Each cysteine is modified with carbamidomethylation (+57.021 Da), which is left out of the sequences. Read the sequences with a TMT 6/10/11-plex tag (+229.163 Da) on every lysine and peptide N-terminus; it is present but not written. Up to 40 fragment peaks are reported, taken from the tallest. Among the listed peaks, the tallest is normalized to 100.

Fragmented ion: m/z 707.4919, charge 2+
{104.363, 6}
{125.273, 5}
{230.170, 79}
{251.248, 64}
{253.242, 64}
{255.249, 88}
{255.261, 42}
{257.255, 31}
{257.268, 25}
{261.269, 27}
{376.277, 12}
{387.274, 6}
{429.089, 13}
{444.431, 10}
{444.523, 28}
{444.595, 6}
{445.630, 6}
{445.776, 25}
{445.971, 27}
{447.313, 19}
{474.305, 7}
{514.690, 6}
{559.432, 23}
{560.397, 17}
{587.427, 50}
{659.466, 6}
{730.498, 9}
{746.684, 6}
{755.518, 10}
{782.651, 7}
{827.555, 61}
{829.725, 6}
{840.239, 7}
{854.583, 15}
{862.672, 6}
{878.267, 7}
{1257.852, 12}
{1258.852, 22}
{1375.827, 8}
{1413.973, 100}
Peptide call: KPAVIAK, probability 99%
Matched intensity: 42% | Cleavages seen: 6 of 6 | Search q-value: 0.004 | Precursor neutral mass: 1412.969 Da | Order not fixed by the main ion series: none
Annotated peaks: y1+ = 376.277, y2+ = 447.313, y3+ = 560.397, y4+ = 659.466, y5+ = 730.498, y6+ = 827.555, b1+ = 587.427, b3+ = 755.518, b4+ = 854.583, a1+ = 559.432, parent+ = 1413.973, intact tag = 230.170

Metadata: Sample species: Cyprinodon variegatus. Conditions of this sample: run type: fraction series; material: liver; sex: male; TMT mix: 5 ethinyl estradiol 100 ng/L pools and 5 solvent control (DMSO) pools; time: 7 days exposure. Peptides were produced with trypsin as the protease. MS instrument: LTQ Orbitrap Elite.